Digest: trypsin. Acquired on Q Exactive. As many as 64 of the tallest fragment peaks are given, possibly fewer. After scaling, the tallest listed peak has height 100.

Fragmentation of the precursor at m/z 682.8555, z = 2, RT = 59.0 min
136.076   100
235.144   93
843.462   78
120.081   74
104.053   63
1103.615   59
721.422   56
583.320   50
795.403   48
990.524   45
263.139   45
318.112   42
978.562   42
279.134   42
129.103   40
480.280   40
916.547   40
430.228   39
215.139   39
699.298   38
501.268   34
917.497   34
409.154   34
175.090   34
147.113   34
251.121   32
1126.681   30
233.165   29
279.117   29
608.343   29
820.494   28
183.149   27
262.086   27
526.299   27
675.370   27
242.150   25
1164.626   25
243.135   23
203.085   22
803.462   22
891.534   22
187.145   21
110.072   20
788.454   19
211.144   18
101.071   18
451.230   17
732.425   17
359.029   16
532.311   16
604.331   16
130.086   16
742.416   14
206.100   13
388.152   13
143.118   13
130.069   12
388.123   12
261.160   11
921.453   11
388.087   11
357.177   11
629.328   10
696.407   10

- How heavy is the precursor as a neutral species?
  1363.696 Da; that is (m/z − 1.00728) times 2.

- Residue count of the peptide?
  13 residues long.

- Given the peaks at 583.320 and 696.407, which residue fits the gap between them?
  For a gap of 113.087, the match is leucine or isoleucine (L/I), with residue mass 113.084.

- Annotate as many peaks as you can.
  104.05 immonium M, 120.08 immonium F, 129.10 y1-H2O, 130.09 y1-NH3, 147.11 y1, 262.09 b2, 409.15 b3, 526.30 y6, 583.32 y7, 696.41 y8

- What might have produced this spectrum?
  M[Oxidation]NFIFLGPPGAGK (almost certain, 99%)

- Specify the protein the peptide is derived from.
  Adenylate kinase (adk, A0A0B7GTS1, Treponema phagedenis), residues 1 to 13; the same sequence is also encoded elsewhere (other genes: 1).

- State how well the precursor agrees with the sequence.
  Computed m/z 682.8552, giving +0.4 ppm error.

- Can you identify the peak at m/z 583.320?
  Assignment for m/z 583.320: y7, i.e. the last 7 residues (GPPGAGK), charge 1+.